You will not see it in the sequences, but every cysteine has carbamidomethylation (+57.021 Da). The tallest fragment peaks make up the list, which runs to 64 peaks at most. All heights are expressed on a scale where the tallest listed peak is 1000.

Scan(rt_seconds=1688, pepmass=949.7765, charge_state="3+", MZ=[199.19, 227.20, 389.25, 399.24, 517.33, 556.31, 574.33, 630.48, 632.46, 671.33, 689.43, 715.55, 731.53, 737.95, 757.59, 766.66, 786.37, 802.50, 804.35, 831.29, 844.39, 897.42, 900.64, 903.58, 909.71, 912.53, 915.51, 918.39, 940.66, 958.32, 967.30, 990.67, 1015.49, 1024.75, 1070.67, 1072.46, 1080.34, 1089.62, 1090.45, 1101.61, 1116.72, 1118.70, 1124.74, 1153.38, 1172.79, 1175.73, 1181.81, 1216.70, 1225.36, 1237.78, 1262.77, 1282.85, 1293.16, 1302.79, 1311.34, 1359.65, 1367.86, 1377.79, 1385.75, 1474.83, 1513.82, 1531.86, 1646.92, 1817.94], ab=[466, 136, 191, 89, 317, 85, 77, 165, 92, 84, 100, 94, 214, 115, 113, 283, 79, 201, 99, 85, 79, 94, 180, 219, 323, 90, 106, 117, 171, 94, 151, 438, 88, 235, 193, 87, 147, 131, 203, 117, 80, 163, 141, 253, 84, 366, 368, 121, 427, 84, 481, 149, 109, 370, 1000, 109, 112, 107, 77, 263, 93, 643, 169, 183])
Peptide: LIGDSGGAEDDGNDGPDSGQSTATLKLEK
Match confidence: 99%
Modified residues: none | Theoretical neutral mass: 2846.3054 Da | Cleavages seen: 25 of 28 | Precursor neutral mass: 2846.308 Da | Residues whose order the peaks leave open: G12-N13, L27-K29
Labelled peaks:
a2	199.19
b2	227.20
y3	389.25
b4	399.24
y4	517.33
y5	630.48
b8	671.33
y13²⁺	689.43
y6	731.53
y14²⁺	737.95
y15-H2O²⁺	757.59
y15²⁺	766.66
y7	802.50
b10-H2O	897.42
y18-H2O²⁺	900.64
y8	903.58
y18²⁺	909.71
y28³⁺	912.53
b10	915.51
y19²⁺	967.30
y9	990.67
y20²⁺	1024.75
y10	1118.70
y22²⁺	1124.74
y23²⁺	1153.38
y24-H2O²⁺	1172.79
y11	1175.73
y24²⁺	1181.81
y25²⁺	1225.36
y12	1262.77
y26²⁺	1282.85
y27²⁺	1311.34
y28²⁺	1367.86
y13	1377.79
y14	1474.83
y15-H2O	1513.82
y15	1531.86
y16	1646.92
y18	1817.94

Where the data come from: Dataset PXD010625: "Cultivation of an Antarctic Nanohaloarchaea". Cell pellet bead-beaten in RIPA buffer; proteins separated on 3-8% Tris-acetate gel, silver-stained, sliced by size range, reduced, alkylated, trypsin-digested in gel; nanoLC-MS/MS on Orbitrap Fusion Lumos. Recorded for this sample: run type: fraction series; organism: Candidatus Nanohaloarchaeum antarcticus with Halorubrum lacusprofundi (enrichment co-culture); material: cells (whole cell protein extract); extract: SDS-PAGE gel slice, in-gel trypsin digest; fraction: gel slice 52-95 kDa. Digestion of the proteins employed trypsin. Run on Orbitrap Fusion Lumos. MS2 resolution: low (0.5 m/z tolerance).